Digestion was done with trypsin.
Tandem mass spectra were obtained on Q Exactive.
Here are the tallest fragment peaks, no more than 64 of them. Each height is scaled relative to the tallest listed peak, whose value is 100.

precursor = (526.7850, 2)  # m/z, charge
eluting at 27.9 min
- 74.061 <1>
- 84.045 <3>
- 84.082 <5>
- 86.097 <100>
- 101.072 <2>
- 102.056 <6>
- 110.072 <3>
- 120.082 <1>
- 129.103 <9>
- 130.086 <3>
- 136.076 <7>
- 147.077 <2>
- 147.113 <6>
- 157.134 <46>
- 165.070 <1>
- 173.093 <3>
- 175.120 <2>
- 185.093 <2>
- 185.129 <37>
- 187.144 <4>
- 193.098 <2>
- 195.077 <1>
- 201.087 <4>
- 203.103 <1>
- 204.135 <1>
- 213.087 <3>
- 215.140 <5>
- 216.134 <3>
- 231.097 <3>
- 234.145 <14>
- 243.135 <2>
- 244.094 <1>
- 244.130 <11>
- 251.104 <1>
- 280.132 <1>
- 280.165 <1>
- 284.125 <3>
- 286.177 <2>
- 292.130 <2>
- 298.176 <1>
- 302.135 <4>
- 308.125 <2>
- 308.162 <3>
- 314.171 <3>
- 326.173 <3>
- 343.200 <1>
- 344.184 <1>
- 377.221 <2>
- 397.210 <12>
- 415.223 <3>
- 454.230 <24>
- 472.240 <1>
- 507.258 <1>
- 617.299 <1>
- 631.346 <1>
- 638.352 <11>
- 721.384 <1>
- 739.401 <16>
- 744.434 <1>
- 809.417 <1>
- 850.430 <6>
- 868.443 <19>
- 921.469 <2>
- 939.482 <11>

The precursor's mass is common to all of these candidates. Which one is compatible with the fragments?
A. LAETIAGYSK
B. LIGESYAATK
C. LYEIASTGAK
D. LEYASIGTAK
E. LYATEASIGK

Result: A, LAETIAGYSK. b and y ions matched to peaks: 11 for A, 2 for B, 2 for C, 3 for D and 3 for E.

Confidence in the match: near certain, 99%
Explained peaks: 74.061 [imm. T], 84.045 [imm. E-H2O], 84.082 [imm. K-NH3], 86.097 [imm. L/I], 102.056 [imm. E], 129.103 [y1-H2O], 130.086 [y1-NH3], 136.076 [imm. Y], 147.113 [y1], 157.134 [a2], 173.093 [internal AE-CO], 185.129 [b2], 187.144 [internal TI-CO], 201.087 [internal AE], 203.103 [internal ET-CO], 213.087 [internal ET-H2O], 215.140 [internal TI], 216.134 [y2-H2O], 231.097 [internal ET], 234.145 [y2], 251.104 [internal YS], 284.125 [internal AET-H2O], 286.177 [a3], 292.130 [internal AGY], 302.135 [internal AET], 308.125 [internal GYS], 314.171 [b3], 326.173 [internal ETI-H2O], 343.200 [internal TIAG], 344.184 [internal ETI], 397.210 [y3], 415.223 [b4], 454.230 [y4], 507.258 [y5-H2O], 638.352 [y6], 721.384 [y7-H2O], 739.401 [y7], 850.430 [y8-H2O], 868.443 [y8], 921.469 [y9-H2O], 939.482 [y9]